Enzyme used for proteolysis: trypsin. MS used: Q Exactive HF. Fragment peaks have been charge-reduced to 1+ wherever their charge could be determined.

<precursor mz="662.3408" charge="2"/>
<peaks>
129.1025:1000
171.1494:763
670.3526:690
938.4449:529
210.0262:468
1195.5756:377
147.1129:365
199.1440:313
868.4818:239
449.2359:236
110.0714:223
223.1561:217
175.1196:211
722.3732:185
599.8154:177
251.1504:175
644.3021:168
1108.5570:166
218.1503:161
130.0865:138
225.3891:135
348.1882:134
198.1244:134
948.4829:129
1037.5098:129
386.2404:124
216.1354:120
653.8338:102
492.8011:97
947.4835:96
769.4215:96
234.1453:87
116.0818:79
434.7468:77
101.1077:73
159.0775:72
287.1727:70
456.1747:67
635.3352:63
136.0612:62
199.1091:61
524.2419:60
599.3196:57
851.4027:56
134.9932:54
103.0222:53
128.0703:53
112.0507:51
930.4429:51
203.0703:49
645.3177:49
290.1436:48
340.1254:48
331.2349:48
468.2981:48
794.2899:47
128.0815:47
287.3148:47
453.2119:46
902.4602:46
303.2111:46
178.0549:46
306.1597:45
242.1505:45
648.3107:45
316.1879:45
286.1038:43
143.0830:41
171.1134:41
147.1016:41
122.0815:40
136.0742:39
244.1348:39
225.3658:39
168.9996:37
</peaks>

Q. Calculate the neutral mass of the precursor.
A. With 1.00728 as the proton mass, (m/z − 1.00728) × 2 = 1322.667 Da.

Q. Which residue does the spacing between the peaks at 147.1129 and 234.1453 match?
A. A residue mass of 87.0320, that of serine (S), matches the observed gap of 87.0324.

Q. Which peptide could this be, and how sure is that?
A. KSAVSESSVTNSK
Chance of being right: 99%
Runners-up: n/a

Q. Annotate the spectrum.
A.
mz,ion
101.1077,a1
129.1025,y1-H2O
130.0865,y1-NH3
147.1129,y1
198.1244,b2-H2O
199.1091,b2-NH3
216.1354,b2
234.1453,y2
287.1727,b3
348.1882,y3
386.2404,b4
449.2359,y4
635.3352,y6
653.8338,precursor-NH3++
722.3732,y7
851.4027,y8
938.4449,y9
1037.5098,y10
1108.5570,y11
1195.5756,y12

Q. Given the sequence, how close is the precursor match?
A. m/z calculated: 662.3412. Resulting error: -0.5 ppm.

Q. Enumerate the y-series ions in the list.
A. y1, y2, y3, y4, y6, y7, y8, y9, y10, y11 and y12.

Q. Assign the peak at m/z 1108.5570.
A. That peak, m/z 1108.5570, is y11: the last 11 residues (AVSESSVTNSK), charge 1+.